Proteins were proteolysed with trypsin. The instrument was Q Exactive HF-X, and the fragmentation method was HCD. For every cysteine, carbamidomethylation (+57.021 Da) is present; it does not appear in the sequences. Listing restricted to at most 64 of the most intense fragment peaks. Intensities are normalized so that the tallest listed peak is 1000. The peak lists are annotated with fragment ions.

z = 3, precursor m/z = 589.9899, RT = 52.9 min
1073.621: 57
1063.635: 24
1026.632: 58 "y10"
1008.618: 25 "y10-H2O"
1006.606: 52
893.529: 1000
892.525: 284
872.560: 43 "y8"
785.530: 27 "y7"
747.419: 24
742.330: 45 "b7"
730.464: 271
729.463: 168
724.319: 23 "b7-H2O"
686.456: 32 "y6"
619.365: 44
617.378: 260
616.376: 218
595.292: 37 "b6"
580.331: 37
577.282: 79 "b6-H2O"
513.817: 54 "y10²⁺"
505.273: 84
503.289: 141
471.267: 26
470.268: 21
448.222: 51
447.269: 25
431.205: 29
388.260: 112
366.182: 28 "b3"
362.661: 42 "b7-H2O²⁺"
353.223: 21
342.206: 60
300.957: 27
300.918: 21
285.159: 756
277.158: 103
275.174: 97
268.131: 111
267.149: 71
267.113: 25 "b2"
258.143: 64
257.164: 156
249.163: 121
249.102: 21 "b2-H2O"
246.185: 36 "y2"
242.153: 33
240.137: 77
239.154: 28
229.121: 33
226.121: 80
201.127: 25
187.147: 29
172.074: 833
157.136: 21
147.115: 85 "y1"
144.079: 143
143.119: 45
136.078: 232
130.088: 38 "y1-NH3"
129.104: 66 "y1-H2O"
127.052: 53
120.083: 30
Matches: {"EHVGATM(+15.99)PGSVLDVLVK": "probable, 90%"}
Modifications: oxidation on M7
Chemical formula: C77H130N20O25S
Explained intensity: 11%
Backbone bonds with an ion: 9 of 16
Likely co-fragmented peptide: NGIYIIDLQK, 2+, precursor 588.84. Ions: b2 (172.074), y2 (275.174), b3 (285.159), y3 (388.260), b4 (448.222), y4 (503.289), y5 (616.376), y6 (729.463), y7 (892.525)